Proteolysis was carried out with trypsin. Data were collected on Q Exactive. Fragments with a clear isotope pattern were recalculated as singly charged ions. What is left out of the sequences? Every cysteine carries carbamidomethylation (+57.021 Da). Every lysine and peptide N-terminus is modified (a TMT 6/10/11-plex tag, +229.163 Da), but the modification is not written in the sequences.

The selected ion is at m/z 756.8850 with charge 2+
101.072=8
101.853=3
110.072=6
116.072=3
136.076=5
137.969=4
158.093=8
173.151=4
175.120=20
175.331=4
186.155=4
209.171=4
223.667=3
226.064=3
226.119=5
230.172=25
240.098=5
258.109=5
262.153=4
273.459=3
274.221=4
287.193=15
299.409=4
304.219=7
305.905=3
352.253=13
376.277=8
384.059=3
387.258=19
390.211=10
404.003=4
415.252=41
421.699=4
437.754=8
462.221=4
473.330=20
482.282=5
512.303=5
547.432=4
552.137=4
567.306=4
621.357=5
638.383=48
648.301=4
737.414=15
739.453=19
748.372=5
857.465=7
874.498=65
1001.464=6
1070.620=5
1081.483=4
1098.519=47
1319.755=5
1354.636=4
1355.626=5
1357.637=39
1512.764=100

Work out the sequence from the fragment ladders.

Precursor record: m/z 756.8850 | charge 2+ | neutral mass 1511.755 Da.

y fragments, read from the C-terminus, starting with one water and one proton (19.018):
y1 175.120: +156.102 = R
y2 262.153: +87.033 = S
y3 390.211: +128.058 = Q
y5 648.301: +258.090 = a mass that would fit E + E
y ion 1001.464: +353.163 = a stretch of undetermined residues
y ion 1098.519: +97.055 = P
MH+ exceeds the last y ion by 414.24, corresponding to possibly A + N, or G + Q, after taking off the terminal +229.16

b fragments, read from the N-terminus, starting with one proton (1.007):
b1 287.193: +286.186 = G with the terminal +229.16
b2 415.252: +128.059 = Q
b3 512.303: +97.051 = P
b5 737.414: +225.111 = possibly P + Q

Joining the ladders at b 737.414 and y 648.301: 128.05 = Q

The steps fix GQP<225.111>Q<258.090>QSR, where a mass stands for residues that they leave open.

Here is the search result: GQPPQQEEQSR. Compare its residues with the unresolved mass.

PQ weighs 225.111, for the gap of 225.111.
EE weighs 258.085, for the gap of 258.090.
The whole peptide comes to 1511.753 Da, against 1511.755 measured.

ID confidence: 99%
Peak identities:
- 101.072: Q immonium
- 158.093: y1-17
- 175.120: y1
- 230.172: whole tag
- 262.153: y2
- 287.193: b1
- 387.258: a2
- 390.211: y3
- 415.252: b2
- 512.303: b3
- 648.301: y5
- 737.414: b5
- 748.372: p-17^2+
- 1001.464: y8
- 1081.483: y9-17
- 1098.519: y9
- 1512.764: p